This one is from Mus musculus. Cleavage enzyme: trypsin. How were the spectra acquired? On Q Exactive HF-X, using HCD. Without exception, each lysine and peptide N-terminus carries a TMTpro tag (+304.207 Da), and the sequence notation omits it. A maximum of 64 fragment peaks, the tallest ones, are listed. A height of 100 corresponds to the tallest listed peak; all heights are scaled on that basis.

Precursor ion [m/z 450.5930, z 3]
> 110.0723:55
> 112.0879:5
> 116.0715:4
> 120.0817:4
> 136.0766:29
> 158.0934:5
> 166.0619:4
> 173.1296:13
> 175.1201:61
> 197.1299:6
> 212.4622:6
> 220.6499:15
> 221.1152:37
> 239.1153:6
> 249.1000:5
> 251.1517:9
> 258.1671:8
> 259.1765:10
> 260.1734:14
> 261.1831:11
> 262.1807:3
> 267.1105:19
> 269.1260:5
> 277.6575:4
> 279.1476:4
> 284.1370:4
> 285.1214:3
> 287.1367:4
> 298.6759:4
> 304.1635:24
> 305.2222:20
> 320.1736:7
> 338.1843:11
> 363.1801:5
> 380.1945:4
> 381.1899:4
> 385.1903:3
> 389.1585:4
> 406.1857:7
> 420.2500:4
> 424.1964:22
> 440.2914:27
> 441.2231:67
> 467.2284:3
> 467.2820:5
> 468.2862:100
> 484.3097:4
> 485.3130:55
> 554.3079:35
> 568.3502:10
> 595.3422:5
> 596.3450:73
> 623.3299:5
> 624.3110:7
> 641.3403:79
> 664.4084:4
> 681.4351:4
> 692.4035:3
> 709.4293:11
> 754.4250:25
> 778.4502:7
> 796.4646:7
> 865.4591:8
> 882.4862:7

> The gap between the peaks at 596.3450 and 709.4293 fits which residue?
It works out to 113.0843, which fits leucine or isoleucine (L/I) (residue mass 113.0841).

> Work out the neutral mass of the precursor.
Computed: 1348.757 Da. Method: (m/z − 1.00728) × 3.

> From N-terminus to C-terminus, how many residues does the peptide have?
Its length is 8 residues.

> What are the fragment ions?
110.0723 = immonium H; 112.0879 = immonium R-NH3; 136.0766 = immonium Y; 158.0934 = y1-NH3; 175.1201 = y1; 221.1152 = y3^2; 239.1153 = internal HE-CO; 249.1000 = internal HE-H2O; 251.1517 = internal IH; 267.1105 = internal HE; 277.6575 = y4^2; 287.1367 = y2-NH3; 304.1635 = y2; 320.1736 = internal SIH-H2O; 338.1843 = internal SIH; 380.1945 = internal IHE; 424.1964 = y3-NH3; 441.2231 = y3; 467.2284 = internal SIHE; 554.3079 = y4; 568.3502 = a2; 596.3450 = b2; 623.3299 = y5-H2O; 624.3110 = y5-NH3; 641.3403 = y5; 681.4351 = a3; 692.4035 = b3-NH3; 709.4293 = b3; 754.4250 = y6; 778.4502 = b4-H2O; 796.4646 = b4; 865.4591 = y7-NH3; 882.4862 = y7

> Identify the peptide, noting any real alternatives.
YQLSIHER (prob. 99%)

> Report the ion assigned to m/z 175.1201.
The ion observed at m/z 175.1201 is y1. It represents the last residue (R), charge 1+.

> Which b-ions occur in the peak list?
b2, b3 and b4.

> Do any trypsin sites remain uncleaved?
None present.